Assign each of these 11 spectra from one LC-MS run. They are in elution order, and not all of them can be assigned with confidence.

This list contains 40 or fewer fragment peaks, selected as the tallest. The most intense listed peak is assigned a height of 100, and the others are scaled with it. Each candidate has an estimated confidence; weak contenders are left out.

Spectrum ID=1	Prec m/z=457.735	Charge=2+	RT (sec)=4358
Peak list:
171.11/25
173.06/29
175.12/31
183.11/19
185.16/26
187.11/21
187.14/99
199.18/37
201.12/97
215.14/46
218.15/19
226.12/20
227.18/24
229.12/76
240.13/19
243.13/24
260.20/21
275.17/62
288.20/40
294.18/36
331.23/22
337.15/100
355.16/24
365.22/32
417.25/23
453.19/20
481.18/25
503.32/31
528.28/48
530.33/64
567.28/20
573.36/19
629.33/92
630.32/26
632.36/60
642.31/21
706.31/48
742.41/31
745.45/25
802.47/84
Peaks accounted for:
* 173.06 = b2
* 294.18 = y2
* 365.22 = y3
* 528.28 = y4
* 629.33 = y5
* 742.41 = y6
Peptide call: GDITYAFK - 0.99

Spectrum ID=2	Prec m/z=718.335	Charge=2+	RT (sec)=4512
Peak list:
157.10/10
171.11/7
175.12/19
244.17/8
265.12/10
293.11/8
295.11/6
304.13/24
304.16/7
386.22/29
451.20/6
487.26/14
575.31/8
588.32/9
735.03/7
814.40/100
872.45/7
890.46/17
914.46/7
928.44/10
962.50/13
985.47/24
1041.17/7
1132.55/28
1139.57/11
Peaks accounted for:
* 157.10 = b2
* 175.12 = y1
* 295.11 = internal-M(ox)F
* 304.13 = b3
* 386.22 = y4
* 451.20 = b4
* 487.26 = y5
* 588.32 = y6
* 814.40 = y8
* 928.44 = y9
* 985.47 = y10
* 1132.55 = y11
Peptide call: GVM(ox)FGNPETTPGGR - 0.99

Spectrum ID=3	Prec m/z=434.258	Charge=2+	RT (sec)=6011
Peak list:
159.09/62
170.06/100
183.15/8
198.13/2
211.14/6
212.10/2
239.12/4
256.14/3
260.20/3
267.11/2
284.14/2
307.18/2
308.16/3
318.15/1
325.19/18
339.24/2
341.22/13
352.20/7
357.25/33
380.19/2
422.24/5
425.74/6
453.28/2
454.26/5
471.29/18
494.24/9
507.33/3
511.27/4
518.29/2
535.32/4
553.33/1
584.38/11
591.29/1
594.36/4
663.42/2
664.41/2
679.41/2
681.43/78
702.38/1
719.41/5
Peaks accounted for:
* 159.09 = Imm-W
* 183.15 = internal-PI-CO
* 211.14 = internal-PI
* 212.10 = internal-NP
* 256.14 = a2
* 260.20 = y2
* 284.14 = b2
* 325.19 = internal-PIN
* 339.24 = y3-H2O
* 341.22 = y6^2
* 357.25 = y3
* 422.24 = internal-PINP
* 425.74 = precursor-NH3^2
* 453.28 = y4-H2O
* 454.26 = y4-NH3
* 471.29 = y4
* 494.24 = b4-NH3
* 511.27 = b4
* 535.32 = internal-PINPL
* 584.38 = y5
* 591.29 = b5-NH3
* 664.41 = y6-NH3
* 681.43 = y6
Peptide call: WPINPLK - 0.99

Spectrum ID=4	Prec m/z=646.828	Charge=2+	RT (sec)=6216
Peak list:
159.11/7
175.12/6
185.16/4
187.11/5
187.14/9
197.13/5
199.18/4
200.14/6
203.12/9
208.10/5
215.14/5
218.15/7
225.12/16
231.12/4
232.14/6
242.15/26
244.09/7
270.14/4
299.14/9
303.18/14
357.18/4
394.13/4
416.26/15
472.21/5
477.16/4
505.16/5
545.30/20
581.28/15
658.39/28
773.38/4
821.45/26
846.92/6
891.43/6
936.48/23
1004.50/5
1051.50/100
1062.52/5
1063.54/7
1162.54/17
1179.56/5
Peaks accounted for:
* 175.12 = y1
* 225.12 = b2-NH3
* 232.14 = y2
* 242.15 = b2
* 244.09 = internal-QD
* 303.18 = y3
* 357.18 = b3
* 394.13 = internal-DDY
* 416.26 = y4
* 472.21 = b4
* 545.30 = y5
* 581.28 = y10-H2O^2
* 658.39 = y6
* 821.45 = y7
* 936.48 = y8
* 1051.50 = y9
* 1162.54 = y10-NH3
* 1179.56 = y10
Peptide call: LQDDYLEIAGR - 0.99

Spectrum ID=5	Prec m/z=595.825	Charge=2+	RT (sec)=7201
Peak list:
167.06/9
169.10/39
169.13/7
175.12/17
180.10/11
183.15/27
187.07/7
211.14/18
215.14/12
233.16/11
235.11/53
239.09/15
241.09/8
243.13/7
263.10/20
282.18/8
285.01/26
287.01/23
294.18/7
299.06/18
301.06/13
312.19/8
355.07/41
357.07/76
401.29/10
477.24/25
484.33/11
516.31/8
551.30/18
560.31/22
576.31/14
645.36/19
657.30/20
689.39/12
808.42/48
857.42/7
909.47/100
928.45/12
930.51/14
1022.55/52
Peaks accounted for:
* 169.10 = b2
* 175.12 = y1
* 282.18 = b3
* 294.18 = internal-PLT-H2O
* 312.19 = internal-PLT
* 401.29 = y3
* 516.31 = y4
* 551.30 = y9-H2O^2
* 560.31 = y9^2
* 645.36 = y5
* 808.42 = y6
* 909.47 = y7
* 1022.55 = y8
Peptide call: APLTYEDLLR - 0.99

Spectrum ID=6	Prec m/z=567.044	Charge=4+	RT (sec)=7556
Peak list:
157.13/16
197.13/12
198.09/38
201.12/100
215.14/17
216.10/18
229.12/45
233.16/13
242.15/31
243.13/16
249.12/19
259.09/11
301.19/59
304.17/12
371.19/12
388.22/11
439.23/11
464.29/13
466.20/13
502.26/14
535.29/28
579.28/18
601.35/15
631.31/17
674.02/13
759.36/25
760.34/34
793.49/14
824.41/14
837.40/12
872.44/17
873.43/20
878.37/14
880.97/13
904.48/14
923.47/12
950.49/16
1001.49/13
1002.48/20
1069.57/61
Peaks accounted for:
* 201.12 = y5^3
* 229.12 = b2
* 464.29 = y4
* 466.20 = internal-EAHQ
* 535.29 = y9^2
* 601.35 = y5
* 880.97 = y15^2
* 1001.49 = b17-H2O^2
* 1069.57 = y9
Peptide call: VEEFIEAHQIPEELHFAVK - 0.90

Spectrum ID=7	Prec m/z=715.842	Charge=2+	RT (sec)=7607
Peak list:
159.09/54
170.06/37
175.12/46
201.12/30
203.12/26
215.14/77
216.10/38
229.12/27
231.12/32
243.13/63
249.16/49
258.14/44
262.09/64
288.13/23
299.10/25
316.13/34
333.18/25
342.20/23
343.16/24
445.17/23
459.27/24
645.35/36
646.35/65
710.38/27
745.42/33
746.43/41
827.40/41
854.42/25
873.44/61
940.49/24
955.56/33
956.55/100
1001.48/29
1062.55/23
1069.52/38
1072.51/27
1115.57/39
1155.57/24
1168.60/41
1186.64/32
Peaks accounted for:
* 262.09 = b2
* 827.40 = y7
* 940.49 = y8
* 1069.52 = y9
* 1168.60 = y10
Peptide call: TC(cam)VEISVDTMFK with an M+1 precursor - 0.80

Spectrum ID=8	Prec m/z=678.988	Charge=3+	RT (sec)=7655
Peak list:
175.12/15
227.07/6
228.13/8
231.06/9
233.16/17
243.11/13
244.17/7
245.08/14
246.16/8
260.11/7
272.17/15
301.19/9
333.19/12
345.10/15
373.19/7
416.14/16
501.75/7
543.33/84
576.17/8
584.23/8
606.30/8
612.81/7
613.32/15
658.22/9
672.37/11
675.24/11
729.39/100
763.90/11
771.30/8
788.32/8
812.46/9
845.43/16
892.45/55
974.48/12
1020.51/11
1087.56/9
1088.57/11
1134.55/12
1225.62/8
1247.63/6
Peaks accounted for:
* 175.12 = y1
* 228.13 = internal-LN
* 231.06 = b2
* 243.11 = internal-NQ
* 260.11 = internal-C(cam)V
* 272.17 = y5^2
* 333.19 = y3
* 345.10 = b3
* 373.19 = internal-C(cam)VL
* 416.14 = b4
* 501.75 = y9-H2O^2
* 543.33 = y5
* 576.17 = b5
* 658.22 = b6-NH3
* 672.37 = y6
* 675.24 = b6
* 729.39 = y7
* 771.30 = b7-NH3
* 788.32 = b7
* 892.45 = y8
* 1020.51 = y9
* 1134.55 = y10
* 1247.63 = y11
Peptide call: DDNAC(cam)VLLNQYGEPLGTR - 0.99

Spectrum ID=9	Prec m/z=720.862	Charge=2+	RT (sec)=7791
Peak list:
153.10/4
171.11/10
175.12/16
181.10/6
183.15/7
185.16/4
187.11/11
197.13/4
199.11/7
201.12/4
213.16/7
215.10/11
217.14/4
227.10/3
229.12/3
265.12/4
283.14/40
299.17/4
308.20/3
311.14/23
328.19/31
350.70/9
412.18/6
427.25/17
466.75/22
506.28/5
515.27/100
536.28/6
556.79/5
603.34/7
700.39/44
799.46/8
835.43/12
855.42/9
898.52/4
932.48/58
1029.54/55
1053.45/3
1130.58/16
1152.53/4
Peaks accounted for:
* 171.11 = internal-IG
* 175.12 = y1
* 181.10 = internal-TP-H2O
* 187.11 = internal-VD-CO
* 199.11 = internal-TP
* 215.10 = internal-VD
* 265.12 = internal-YT
* 283.14 = a2
* 308.20 = internal-PPI
* 311.14 = b2
* 412.18 = b3
* 466.75 = y8^2
* 515.27 = y9^2
* 536.28 = y4
* 556.79 = y10-H2O^2
* 835.43 = y7
* 932.48 = y8
* 1029.54 = y9
* 1130.58 = y10
Peptide call: FYTPPIGEFVDR - 0.99

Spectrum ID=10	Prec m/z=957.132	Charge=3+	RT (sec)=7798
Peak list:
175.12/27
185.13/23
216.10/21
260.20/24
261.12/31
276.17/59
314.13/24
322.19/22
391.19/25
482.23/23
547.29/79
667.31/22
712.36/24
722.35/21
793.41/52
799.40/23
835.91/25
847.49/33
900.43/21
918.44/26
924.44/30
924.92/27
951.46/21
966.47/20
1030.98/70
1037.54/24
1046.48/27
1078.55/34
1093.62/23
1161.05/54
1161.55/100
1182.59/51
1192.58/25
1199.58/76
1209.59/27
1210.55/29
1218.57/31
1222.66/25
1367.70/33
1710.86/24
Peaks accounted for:
* 276.17 = a3
* 314.13 = internal-PES
* 391.19 = internal-FKD
* 547.29 = b5
* 847.49 = y8
* 1030.98 = y18^2
* 1093.62 = y10
* 1161.05 = y20^2
* 1161.55 = y20^2 isotope
* 1199.58 = b11-H2O
* 1218.57 = y21^2
* 1222.66 = y11
Peptide call: GVFKDPYPESPC(cam)MHEFVLSATNLTK with an M+2 precursor - 0.90

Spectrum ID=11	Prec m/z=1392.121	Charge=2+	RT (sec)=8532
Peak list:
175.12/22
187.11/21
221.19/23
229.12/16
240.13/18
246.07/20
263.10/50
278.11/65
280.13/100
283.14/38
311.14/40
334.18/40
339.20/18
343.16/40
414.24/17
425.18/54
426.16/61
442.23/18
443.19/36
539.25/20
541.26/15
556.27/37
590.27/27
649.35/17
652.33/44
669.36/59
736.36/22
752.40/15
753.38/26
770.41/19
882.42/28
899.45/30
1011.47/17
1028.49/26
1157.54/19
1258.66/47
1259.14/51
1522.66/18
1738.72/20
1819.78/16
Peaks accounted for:
* 187.11 = internal-SV
* 229.12 = b2
* 263.10 = y2-NH3
* 278.11 = internal-YN
* 280.13 = y2
* 283.14 = internal-FY-CO
* 311.14 = internal-FY
* 334.18 = internal-SVF
* 343.16 = b3
* 414.24 = a4
* 425.18 = y3-H2O
* 426.16 = y3-NH3
* 442.23 = b4
* 443.19 = y3
* 539.25 = b5-NH3
* 556.27 = b5
* 590.27 = y4
* 652.33 = b6-NH3
* 669.36 = b6
* 752.40 = b7-H2O
* 753.38 = b7-NH3
* 770.41 = b7
* 882.42 = b8-NH3
* 899.45 = b8
* 1011.47 = b9-NH3
* 1028.49 = b9
* 1157.54 = b10
* 1522.66 = b13
* 1738.72 = b15
* 1819.78 = b16-H2O
Peptide call: LDNVNLTEEEDSYTDVGLSVFYNF - 0.90

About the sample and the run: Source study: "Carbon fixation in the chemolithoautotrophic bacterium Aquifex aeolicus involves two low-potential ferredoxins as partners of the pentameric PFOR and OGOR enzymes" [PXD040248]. The sample material stems from Aquifex aeolicus. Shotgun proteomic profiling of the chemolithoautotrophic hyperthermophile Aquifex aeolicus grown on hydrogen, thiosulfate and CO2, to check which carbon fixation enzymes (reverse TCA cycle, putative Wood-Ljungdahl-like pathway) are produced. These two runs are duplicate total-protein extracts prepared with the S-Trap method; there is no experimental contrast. Experimental condition: strain: VF5; material: cells; medium: SME mineral medium with thiosulfate under H2/CO2; time: late exponential phase; extract: total protein extract (5% SDS), S-Trap digestion. Digest: trypsin. Note that the data were acquired on Q Exactive with HCD fragmentation.